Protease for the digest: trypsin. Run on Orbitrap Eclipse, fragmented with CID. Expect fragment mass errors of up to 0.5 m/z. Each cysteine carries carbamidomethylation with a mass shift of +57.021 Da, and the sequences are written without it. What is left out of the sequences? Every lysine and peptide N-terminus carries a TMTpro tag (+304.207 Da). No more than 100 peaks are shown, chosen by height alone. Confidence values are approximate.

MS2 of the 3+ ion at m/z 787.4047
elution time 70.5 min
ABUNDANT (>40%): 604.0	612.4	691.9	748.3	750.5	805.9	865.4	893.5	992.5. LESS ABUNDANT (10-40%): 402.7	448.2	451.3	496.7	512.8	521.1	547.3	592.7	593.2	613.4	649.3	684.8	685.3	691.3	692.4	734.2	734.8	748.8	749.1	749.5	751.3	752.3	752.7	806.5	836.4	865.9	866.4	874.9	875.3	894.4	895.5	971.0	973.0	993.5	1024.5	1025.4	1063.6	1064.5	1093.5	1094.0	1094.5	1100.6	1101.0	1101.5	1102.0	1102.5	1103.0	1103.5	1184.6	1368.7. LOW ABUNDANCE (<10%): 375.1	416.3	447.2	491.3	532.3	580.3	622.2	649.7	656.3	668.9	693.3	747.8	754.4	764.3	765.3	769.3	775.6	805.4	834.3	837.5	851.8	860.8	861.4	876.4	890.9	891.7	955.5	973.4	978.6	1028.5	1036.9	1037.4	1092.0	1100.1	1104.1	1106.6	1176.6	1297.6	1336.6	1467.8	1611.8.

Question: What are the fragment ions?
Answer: 375.1 y6++, 416.3 y3, 447.2 y8++, 496.7 y9++, 512.8 b6++, 532.3 y10++, 612.4 y5, 613.4 y5 M+1, 622.2 b3, 668.9 y12++, 684.8 b9++, 734.8 b10++, 764.3 b4-H2O, 806.5 b12++, 836.4 y7, 837.5 y7 M+1, 865.9 b13-H2O++, 874.9 b13++, 893.5 y8, 894.4 y8 M+1, 973.0 b15++, 992.5 y9, 993.5 y9 M+1, 1024.5 b6, 1025.4 b6 M+1, 1036.9 b16++, 1063.6 y10, 1064.5 y10 M+1, 1093.5 b17++, 1176.6 y11, 1184.6 b7, 1297.6 b8, 1336.6 y12, 1368.7 b9, 1467.8 b10, 1611.8 b12

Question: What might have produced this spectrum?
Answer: SETCLECLAVGSHPVQLR (confidence 0.99)

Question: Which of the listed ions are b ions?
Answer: b3, b6, b7, b8, b9, b10, b12, b13, b15, b16 and b17.

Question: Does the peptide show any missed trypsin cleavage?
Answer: No, none.